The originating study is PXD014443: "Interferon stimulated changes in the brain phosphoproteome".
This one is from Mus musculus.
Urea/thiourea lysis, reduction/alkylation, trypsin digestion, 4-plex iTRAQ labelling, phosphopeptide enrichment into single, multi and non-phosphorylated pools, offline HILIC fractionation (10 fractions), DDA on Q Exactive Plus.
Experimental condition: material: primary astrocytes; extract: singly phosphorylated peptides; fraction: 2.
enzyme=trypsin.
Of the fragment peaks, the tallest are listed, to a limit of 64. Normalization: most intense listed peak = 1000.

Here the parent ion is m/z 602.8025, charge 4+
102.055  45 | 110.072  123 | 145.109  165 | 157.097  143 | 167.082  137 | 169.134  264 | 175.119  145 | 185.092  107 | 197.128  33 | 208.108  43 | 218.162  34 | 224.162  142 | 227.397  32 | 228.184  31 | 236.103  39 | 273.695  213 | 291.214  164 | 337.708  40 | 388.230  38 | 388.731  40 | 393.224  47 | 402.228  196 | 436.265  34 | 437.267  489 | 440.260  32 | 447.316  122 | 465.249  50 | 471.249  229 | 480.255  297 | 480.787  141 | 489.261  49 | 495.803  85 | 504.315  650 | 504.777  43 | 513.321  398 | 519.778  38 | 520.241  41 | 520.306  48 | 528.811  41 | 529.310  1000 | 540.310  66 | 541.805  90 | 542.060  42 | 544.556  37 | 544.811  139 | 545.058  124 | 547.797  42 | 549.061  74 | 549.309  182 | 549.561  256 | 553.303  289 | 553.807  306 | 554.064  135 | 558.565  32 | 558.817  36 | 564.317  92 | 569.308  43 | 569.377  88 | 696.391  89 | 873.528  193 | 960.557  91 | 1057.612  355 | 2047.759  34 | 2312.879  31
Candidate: [+144.1021]-TS[+79.9663]SK[+144.1021]ESS[+79.9663]PVPSPTLDRK[+144.1021]
Confidence: very low, 30%
Alternatives: [+144.1021]-T[+79.9663]SSK[+144.1021]ESS[+79.9663]PVPSPTLDRK[+144.1021] (very low, 25%); [+144.1021]-TSS[+79.9663]K[+144.1021]ESS[+79.9663]PVPSPTLDRK[+144.1021] (very low, 15%); [+144.1021]-TS[+79.9663]SK[+144.1021]ES[+79.9663]SPVPSPTLDRK[+144.1021] (very low, 5%); something else (very low, 25%)
Observed mass: 2407.181 Da
Fragment ions (first sequence): 102.055 is imm E, 145.109 is whole tag, 218.162 is a1, 224.162 is y2^2, 291.214 is y1, 337.708 is b4-98^2, 402.228 is b5-98^2, 437.267 is y6^2, 447.316 is y2, 480.787 is y7^2, 520.306 is y8-18^2, 529.310 is y8^2, 873.528 is y6, 960.557 is y7, 1057.612 is y8